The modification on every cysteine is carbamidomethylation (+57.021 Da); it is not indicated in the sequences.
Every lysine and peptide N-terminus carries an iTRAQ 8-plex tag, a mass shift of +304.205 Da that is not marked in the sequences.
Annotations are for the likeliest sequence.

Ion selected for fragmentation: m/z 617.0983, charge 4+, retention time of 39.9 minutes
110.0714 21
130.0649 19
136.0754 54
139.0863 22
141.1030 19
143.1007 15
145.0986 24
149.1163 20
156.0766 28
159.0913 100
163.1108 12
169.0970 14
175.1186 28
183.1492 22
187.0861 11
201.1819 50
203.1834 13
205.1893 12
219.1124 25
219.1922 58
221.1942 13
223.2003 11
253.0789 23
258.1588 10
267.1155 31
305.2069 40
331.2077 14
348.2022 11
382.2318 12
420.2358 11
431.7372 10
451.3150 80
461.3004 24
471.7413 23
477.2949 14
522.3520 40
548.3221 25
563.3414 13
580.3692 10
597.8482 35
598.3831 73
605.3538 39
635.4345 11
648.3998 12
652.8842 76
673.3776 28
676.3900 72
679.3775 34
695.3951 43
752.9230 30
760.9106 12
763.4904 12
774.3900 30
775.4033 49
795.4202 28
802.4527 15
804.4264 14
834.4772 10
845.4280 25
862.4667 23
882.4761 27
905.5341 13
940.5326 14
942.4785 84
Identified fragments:
  159.0913 immonium W
  652.8842 y8++
  676.3900 b5+
  775.4033 y6+
  605.3538 b4+
  752.9230 y10++
  175.1186 y1+
  862.4667 b6+
  802.4527 y11++
  477.2949 b2+
  648.3998 a5+
  834.4772 a6+
Hits: {"TAAGAWVAEPKPEQFVR": "very strong"}
Modifications: only the fixed ones
Molecular formula: C99[13C]14H177N29[15N]2O30
Theoretical neutral mass: 2464.3688 Da
Precursor error: -1.9 ppm
Intensity explained: 26%
Bonds covered: 8 of 16
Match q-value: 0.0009

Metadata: The sample is from Penaeus vannamei. The sample: material: hepatopancreas; treatment: white spot syndrome virus infection; time: 12 h post infection. Protease used: trypsin. Instrument for these spectra: Q Exactive HF.